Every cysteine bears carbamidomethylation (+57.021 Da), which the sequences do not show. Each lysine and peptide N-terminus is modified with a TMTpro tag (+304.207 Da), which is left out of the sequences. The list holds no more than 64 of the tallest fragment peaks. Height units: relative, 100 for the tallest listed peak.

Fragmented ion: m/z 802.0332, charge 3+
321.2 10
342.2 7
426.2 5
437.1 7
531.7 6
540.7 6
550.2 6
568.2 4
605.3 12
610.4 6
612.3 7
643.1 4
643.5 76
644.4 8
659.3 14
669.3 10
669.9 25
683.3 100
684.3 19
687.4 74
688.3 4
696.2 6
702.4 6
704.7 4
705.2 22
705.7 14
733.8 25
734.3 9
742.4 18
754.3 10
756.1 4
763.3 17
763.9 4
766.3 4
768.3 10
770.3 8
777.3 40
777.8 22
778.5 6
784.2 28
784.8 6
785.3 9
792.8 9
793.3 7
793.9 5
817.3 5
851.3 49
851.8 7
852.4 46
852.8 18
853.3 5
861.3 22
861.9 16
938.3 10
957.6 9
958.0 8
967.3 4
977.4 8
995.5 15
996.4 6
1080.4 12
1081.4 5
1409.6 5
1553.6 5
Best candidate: SEDEDSLEEAGSPAPGPCPR, probable, 90%
Modifications: only the fixed ones
Chemical formula: C92[13C]7H155N25[15N]2O40S
Monoisotopic mass: 2403.0821 Da
Explained intensity: 48%
Bond coverage: 10 of 19
Source protein: Kelch domain-containing protein 4 (KLHDC4, Q8TBB5)
Residues: 413-432
Species: Homo sapiens
Neutral mass: 2403.078 Da
Peak labels: 683.3 y6, 851.3 y8, 777.3 b12^2, 733.8 b11^2, 669.9 b9^2, 705.2 b10^2, 861.3 b14^2, 684.3 y6 iso1, 852.8 b14-H2O^2 or b14-NH3^2, 763.3 y15^2, 995.5 y10, 605.3 b8^2, 1080.4 b7, 768.3 b12-H2O^2, 754.3 y7, 938.3 y9 or b16^2, 977.4 y10-H2O, 342.2 y6^2, 996.4 y10 iso1, 696.2 b10-H2O^2, 1409.6 b10, 1553.6 b12, 1081.4 b7 iso1, 426.2 y8^2, 967.3 b6, 568.2 y5-H2O

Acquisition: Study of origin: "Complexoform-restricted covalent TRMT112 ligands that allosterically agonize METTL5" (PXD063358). Biological source: Homo sapiens. The sample: strain: Ramos; material: cells; extract: streptavidin enrichment of probe-labelled proteins (protein-directed ABPP); method: TMT multiplex, MS3, Orbitrap; multiplexed conditions: DMSO or competitors FWG-1A, FWG-1B, FWG-2A, FWG-2B (50 µM, 3 h) followed by alkyne probes FWG-3A, FWG-3B, FWG-4A, FWG-4B (10 µM, 1 h); fraction: 01. The digestion used trypsin. Fragmentation mode: CID. Fragment m/z values are accurate only to about 0.5.